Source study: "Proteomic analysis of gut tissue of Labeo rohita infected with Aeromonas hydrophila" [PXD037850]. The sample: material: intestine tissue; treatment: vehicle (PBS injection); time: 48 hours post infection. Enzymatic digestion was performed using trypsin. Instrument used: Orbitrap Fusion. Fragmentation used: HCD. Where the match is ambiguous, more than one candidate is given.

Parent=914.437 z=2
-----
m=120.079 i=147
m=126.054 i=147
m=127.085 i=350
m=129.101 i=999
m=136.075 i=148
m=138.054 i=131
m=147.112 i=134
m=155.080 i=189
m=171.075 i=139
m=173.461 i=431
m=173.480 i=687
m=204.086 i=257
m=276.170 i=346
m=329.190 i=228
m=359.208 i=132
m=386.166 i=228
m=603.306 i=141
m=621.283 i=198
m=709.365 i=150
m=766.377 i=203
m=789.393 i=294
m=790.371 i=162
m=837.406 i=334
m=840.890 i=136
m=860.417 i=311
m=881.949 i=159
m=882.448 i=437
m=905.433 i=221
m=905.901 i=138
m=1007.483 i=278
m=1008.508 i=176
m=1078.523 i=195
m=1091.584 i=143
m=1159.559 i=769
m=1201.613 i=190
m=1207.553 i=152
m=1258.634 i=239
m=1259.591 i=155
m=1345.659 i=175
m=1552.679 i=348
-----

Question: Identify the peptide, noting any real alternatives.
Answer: FKTEDEAFAWNNEVK
P(correct): 90%

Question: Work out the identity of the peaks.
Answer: 147.112 = y_1, 603.306 = y_5, 860.417 = y_7, 1007.483 = y_8, 1078.523 = y_9, 1207.553 = y_10, 1552.679 = y_13, 840.890 = y_14++, 276.170 = b_2, 621.283 = b_5, 129.101 = y_1-H2O, 359.208 = b_3-H2O, 120.079 = imm F